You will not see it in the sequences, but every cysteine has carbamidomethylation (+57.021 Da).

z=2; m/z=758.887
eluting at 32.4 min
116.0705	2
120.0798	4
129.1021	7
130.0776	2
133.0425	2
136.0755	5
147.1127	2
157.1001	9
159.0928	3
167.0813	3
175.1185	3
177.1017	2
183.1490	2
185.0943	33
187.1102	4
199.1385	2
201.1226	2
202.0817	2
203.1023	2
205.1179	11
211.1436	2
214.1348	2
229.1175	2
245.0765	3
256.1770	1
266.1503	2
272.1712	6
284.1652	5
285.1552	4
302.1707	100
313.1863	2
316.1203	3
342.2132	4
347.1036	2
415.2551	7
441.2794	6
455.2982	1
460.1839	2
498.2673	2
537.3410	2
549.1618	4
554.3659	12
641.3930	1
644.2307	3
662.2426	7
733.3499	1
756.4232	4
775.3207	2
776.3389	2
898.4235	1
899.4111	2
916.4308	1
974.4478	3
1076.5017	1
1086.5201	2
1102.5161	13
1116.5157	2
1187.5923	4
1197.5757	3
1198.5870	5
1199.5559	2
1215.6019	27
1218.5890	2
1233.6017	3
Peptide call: KNVVISDCGELPSV
Confidence: very high
PTMs: only the fixed ones
Calculated mass: 1515.7603 Da
Backbone bonds with an ion: 8 of 13
Source protein: Peptidyl-prolyl cis-trans isomerase (GSMUA_164040.1, A0A804JHJ1)
Observed mass: 1515.759 Da
Interpreted peaks: 133.0425 is imm(C(cam)), 183.1490 is internal LP-CO, 187.1102 is y2-H2O, 201.1226 is internal IS, 205.1179 is y2, 211.1436 is internal LP, 302.1707 is y3, 313.1863 is internal NVV, 342.2132 is b3, 347.1036 is internal CGE, 415.2551 is y4, 441.2794 is b4, 460.1839 is internal CGEL, 537.3410 is b5-NH3, 554.3659 is b5, 641.3930 is b6, 756.4232 is b7, 1102.5161 is b10, 1215.6019 is b11

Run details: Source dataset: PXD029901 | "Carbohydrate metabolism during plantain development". Source species: Musa AAB Group. Fruit pulp proteomes of two plantain banana cultivars were followed from bunch emergence to maturity to study starch and sugar synthesis and breakdown. Five plants per cultivar were sampled repeatedly, one fruit per plant, at successive weeks after bunch emergence (6 to 12 weeks analysed by proteomics), combined with metabolite quantification and flux modelling. Sample conditions: material: fruit pulp; extract: phenol extraction, ammonium acetate precipitation, tryptic digest. The proteins underwent trypsin digestion. Acquisition instrument: Q Exactive.